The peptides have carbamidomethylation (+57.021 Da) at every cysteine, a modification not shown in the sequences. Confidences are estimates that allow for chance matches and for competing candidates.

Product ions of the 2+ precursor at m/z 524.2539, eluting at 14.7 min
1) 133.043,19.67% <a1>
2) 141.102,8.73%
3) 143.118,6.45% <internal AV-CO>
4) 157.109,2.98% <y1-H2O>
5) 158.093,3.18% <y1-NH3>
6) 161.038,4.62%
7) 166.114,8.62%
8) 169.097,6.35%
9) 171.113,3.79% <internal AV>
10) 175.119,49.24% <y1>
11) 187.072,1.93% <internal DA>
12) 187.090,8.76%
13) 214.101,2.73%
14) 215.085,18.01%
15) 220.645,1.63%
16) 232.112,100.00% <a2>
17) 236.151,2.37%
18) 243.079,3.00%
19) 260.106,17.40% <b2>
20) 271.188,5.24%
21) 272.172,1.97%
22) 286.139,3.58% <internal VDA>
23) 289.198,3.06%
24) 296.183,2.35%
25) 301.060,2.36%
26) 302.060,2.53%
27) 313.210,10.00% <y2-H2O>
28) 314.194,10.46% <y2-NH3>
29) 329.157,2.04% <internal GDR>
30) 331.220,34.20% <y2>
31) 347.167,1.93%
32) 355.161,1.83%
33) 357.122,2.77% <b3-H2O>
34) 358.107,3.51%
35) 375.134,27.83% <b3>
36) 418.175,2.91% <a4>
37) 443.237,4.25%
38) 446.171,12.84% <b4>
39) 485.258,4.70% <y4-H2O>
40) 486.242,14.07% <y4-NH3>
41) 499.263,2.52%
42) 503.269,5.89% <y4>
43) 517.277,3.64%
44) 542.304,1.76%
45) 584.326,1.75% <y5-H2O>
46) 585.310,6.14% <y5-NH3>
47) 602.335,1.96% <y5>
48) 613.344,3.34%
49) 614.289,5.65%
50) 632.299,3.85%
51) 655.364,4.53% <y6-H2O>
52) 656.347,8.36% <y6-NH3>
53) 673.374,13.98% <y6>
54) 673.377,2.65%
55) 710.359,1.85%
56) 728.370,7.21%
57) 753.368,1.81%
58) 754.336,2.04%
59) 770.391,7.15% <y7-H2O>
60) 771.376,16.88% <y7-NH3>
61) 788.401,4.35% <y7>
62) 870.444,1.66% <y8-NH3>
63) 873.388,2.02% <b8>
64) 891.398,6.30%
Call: CVDAVGDRR
Chance of being right: 99%
Chemical formula: C40H70N16O15S | Share of listed intensity explained: 75% | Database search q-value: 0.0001 | From protein: Complement component C9 (C9, P48770) | Position in protein: 78-86 | Residues whose order the peaks leave open: C1-V2, G6-D7

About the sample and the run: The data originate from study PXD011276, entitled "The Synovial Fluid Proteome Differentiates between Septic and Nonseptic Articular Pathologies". organism=Equus caballus. Conditions of this sample: material: synovial fluid; health: healthy; collection: post mortem, abattoir; extract: ProteoMiner low-abundance protein enrichment, on-bead tryptic digest. Proteolysis: trypsin. The data come from Q Exactive.